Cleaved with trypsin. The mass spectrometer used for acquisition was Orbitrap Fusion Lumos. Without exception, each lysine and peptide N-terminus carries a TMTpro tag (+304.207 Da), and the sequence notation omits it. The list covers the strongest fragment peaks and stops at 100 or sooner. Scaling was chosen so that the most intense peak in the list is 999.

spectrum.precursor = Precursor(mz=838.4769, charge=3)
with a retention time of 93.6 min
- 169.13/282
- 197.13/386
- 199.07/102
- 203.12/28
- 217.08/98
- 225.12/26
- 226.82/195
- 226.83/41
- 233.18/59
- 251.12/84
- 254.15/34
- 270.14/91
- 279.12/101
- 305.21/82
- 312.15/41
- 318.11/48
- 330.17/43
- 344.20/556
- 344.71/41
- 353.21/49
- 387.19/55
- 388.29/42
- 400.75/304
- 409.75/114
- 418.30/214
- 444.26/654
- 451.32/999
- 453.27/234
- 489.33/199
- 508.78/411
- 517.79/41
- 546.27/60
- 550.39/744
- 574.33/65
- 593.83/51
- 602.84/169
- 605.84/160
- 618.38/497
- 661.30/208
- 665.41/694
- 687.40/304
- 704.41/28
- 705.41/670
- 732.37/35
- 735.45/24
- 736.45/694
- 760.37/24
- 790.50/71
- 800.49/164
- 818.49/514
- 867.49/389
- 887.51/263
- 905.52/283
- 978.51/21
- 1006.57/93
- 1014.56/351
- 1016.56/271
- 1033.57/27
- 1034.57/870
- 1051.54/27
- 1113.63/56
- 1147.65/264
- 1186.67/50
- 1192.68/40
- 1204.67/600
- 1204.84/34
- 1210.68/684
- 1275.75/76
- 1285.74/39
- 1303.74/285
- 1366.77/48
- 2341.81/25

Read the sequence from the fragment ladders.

Precursor record: m/z 838.4769 | charge 3+ | neutral mass 2512.409 Da.

y series | from C-terminus | start H2O + H+ (19.018):
y1 451.32: +432.30 = K(+304.21)
y2 550.39: +99.07 = V
y3 665.41: +115.02 = D
y4 736.45: +71.04 = A
y5 867.49: +131.04 = M
y6 1014.56: +147.07 = F
y7 1113.63: +99.07 = V
y8 1210.68: +97.05 = P
y(n) 1366.77: +156.09 = possibly R, or G + V
Delta mass, final y ion to intact peptide (MH+): 1146.65 = an unread stretch

b ladder from the N-terminus, baseline proton = 1.007:
b1 418.30: +417.29 = L/I with the terminal +304.21
b2 489.33: +71.03 = A
b3 618.38: +129.05 = E
b4 705.41: +87.03 = S
b5 818.49: +113.08 = L/I
b6 905.52: +87.03 = S
b7 1034.57: +129.05 = E
b8 1147.65: +113.08 = L/I
b9 1204.67: +57.02 = G
b10 1303.74: +99.07 = V

The spectrum matches LAESLSEIGVPVFMADVK, whose calculated mass is 2512.411 Da. The masses do not tell L from I, so that choice is not read from the ladders.

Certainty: 99%
Annotation:
169.13 → int VP-CO
197.13 → int VP
199.07 → int ES-H2O
217.08 → int ES
251.12 → int FM-CO
254.15 → int GVP
279.12 → int FM
305.21 → intact tag
312.15 → int ESL-H2O
318.11 → int MAD
330.17 → int ESL
344.20 → int PVF
387.19 → int SEIG
418.30 → b(1)
451.32 → y(1)
489.33 → b(2)
546.27 → int PVFMA
550.39 → y(2)
605.84 → y(8)^2
618.38 → b(3)
661.30 → int PVFMAD
665.41 → y(3)
687.40 → b(4)-H2O
705.41 → b(4)
736.45 → y(4)
790.50 → a(5)
800.49 → b(5)-H2O
818.49 → b(5)
867.49 → y(5)
887.51 → b(6)-H2O
905.52 → b(6)
1006.57 → a(7)
1014.56 → y(6)
1016.56 → b(7)-H2O
1034.57 → b(7)
1113.63 → y(7)
1147.65 → b(8)
1186.67 → b(9)-H2O
1192.68 → y(8)-H2O
1204.67 → b(9)
1210.68 → y(8)
1275.75 → a(10)
1285.74 → b(10)-H2O
1303.74 → b(10)
1366.77 → y(10)